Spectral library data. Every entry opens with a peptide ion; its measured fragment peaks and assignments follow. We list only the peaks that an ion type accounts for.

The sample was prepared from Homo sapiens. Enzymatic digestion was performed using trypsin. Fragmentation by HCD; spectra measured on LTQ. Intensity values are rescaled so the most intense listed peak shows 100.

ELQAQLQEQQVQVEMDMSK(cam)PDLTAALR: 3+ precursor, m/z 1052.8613
101.071 7 immonium Q
172.108 7 int(QA-CO)
175.119 14 y1
200.103 22 int(QA)
200.139 7 int(QV-CO)
215.139 34 a2
225.124 21 b2-H2O
228.134 12 int(QV)
240.097 13 int(QE-H2O)
242.150 20 int(LQ)
243.134 13 b2
257.124 12 int(QQ)
258.108 16 int(QE)
313.187 10 int(LQA)
328.162 15 int(QAQ)
353.182 59 b3-H2O
356.193 11 int(QQV)
359.241 6 y3
368.155 15 int(QEQ-H2O)
370.209 6 int(QLQ)
371.192 42 b3
386.167 22 int(QEQ)
424.219 26 b4-H2O
430.277 7 y4
441.246 11 int(LQAQ)
442.230 17 b4
499.246 9 int(QLQE)
514.224 7 int(QEQQ)
531.324 9 y5
552.279 11 b5-H2O
553.274 6 b5-H2O M+1
570.290 20 b5
630.349 6 y11++
644.409 27 y6
665.364 6 b6-H2O
683.373 9 b6
817.897 9 y14++
818.387 7 y14++ M+1
856.489 100 y8
922.953 8 y16-NH3++
923.449 11 b8-NH3
931.464 7 y16++
1041.607 15 y9
1128.641 25 y10
1259.677 24 y11
1374.700 20 y12
1505.752 23 y13
Assignment confidence: 0.90